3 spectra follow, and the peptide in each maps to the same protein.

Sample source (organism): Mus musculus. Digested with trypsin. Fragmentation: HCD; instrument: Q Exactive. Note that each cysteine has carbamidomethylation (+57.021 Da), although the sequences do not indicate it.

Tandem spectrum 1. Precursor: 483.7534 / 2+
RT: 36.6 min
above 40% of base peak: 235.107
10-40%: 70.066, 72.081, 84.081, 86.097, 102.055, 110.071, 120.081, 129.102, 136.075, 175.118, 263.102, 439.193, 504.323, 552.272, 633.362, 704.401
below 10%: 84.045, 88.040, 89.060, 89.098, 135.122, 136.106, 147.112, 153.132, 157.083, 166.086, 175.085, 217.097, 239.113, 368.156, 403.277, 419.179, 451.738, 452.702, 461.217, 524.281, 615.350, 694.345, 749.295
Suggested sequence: DFAETHIK(+6.02) (confidence 99%)
Interpreted peaks: imm(E-H2O) 84.045, imm(L/I) 86.097, a(1) 88.040, imm(E) 102.055, imm(H) 110.071, imm(F) 120.081, y(1)-H2O 135.122, y(1)-NH3 136.106, y(1) 153.132, a(2) 235.107, internal TH 239.113, b(2) 263.102, internal ETH 368.156, y(3) 403.277, internal AETH 439.193, y(4) 504.323, y(5)-H2O 615.350, y(5) 633.362, y(6) 704.401

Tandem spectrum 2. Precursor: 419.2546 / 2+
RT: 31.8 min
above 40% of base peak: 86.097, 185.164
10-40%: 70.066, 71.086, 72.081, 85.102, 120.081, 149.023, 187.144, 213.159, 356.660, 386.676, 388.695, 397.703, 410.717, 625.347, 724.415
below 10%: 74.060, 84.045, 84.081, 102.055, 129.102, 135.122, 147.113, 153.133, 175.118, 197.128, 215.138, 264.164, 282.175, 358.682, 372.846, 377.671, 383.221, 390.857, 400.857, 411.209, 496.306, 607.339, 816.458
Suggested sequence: LVELTEK(+6.02) (confidence 99%)
Interpreted peaks: imm(V) 72.081, imm(T) 74.060, imm(E-H2O) 84.045, imm(L/I) 86.097, imm(E) 102.055, y(1)-H2O 135.122, y(1) 153.133, a(2) 185.164, internal LT-CO 187.144, internal LT-H2O 197.128, b(2) 213.159, internal LT 215.138, y(2)-H2O 264.164, y(2) 282.175, y(3) 383.221, y(4) 496.306, y(5)-H2O 607.339, y(5) 625.347, y(6) 724.415

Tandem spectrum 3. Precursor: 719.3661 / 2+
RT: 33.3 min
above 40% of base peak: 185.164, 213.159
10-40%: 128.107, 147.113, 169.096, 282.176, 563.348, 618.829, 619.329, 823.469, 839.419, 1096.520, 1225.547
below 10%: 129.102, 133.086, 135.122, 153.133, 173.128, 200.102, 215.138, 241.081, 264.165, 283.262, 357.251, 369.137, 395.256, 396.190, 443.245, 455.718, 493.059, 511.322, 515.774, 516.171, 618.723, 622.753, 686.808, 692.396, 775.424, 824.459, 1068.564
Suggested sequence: VIEEQM(+15.99)EPALEK(+6.02) (confidence 99%)
Interpreted peaks: y(1)-H2O 135.122, y(1) 153.133, internal PA 169.096, a(2) 185.164, b(2) 213.159, y(2)-H2O 264.165, y(2) 282.176, y(3) 395.256, y(5) 563.348, y(6) 692.396, y(7)-CH4SO 775.424, y(7) 839.419, y(9) 1096.520, y(10) 1225.547

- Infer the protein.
  Leucine-rich PPR motif-containing protein, mitochondrial (Lrpprc, Q6PB66).

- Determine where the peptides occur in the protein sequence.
  LVELTEK (941-947), DFAETHIK (1090-1097), VIEEQMEPALEK (1223-1234).

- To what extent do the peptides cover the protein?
  Covered residues: 27/1392 (2%).